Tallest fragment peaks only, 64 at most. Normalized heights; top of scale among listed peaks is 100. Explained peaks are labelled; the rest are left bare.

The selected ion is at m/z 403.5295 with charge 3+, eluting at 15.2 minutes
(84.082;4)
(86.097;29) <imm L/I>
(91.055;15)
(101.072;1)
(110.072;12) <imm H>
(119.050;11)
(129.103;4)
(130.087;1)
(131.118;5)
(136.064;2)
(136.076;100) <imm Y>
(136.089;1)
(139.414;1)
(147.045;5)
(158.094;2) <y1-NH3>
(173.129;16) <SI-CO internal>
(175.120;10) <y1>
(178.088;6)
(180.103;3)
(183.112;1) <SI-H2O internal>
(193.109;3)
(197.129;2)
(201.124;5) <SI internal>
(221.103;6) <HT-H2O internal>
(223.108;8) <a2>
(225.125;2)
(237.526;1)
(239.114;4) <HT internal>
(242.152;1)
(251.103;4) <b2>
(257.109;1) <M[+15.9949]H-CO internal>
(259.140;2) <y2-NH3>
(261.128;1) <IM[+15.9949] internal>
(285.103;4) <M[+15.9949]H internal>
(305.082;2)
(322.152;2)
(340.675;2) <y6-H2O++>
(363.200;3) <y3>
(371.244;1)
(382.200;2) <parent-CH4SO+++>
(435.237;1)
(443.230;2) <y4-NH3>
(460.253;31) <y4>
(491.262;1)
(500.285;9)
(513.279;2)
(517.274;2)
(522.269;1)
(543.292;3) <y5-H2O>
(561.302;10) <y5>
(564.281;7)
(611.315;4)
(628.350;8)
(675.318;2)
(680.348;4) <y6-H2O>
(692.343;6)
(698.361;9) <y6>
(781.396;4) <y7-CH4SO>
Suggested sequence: YSIM[+15.9949]HTPSTR
Estimated probability: 0.99
Modifications: oxidation on M4
Mass error: +0.9 ppm
Intensity explained: 70%
Bonds covered: 6 of 9
Protein: Acetyl-CoA hydrolase (SMACR_09176, A0A8S8ZFY2)
Order not fixed by the main ion series: Y1-S2, I3-M4, S8-T9

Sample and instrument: The sample material stems from Sordaria macrospora. The sample: genotype: wild type; medium: SWG medium. Proteins were digested with trypsin. The instrument was Q Exactive HF, and the fragmentation method was HCD.